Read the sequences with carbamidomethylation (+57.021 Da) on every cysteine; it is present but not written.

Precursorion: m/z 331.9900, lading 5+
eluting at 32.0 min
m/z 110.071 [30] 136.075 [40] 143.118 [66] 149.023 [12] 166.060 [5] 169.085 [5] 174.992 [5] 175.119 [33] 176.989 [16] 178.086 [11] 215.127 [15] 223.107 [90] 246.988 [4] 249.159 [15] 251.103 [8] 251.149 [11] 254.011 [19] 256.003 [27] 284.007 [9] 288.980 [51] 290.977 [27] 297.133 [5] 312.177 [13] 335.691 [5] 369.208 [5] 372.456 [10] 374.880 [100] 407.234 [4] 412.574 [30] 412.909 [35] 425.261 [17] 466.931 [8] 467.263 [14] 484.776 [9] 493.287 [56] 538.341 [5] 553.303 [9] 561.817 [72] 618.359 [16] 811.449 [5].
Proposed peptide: GLSYIHQRYILHR
Confidence: probable, 90%
Runners-up: none close
Molecular formula: C76H118N24O18
Monoisotopic mass: 1654.9056 Da
Precursor mass error: +4.8 ppm
Matched intensity: 72%
Cleavages seen: 8 of 12
Observed mass: 1654.914 Da
Stretches of unproven order: G1-S3, Q7-Y9
Identified fragments: 110.071 H immonium; 136.075 Y immonium; 143.118 a2+; 175.119 y1+; 223.107 int SY-CO; 251.103 int SY; 251.149 int IH; 312.177 y2+; 374.880 y8+++; 412.574 y9+++; 412.909 y9+++ iso1; 425.261 y3+; 466.931 y10+++; 467.263 y10+++ iso1; 484.776 y7-NH3++; 493.287 y7++; 538.341 y4+; 553.303 y8-NH3++; 561.817 y8++; 618.359 y9++

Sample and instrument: organism=Homo sapiens. The protease used was trypsin. Peptides were fragmented with HCD.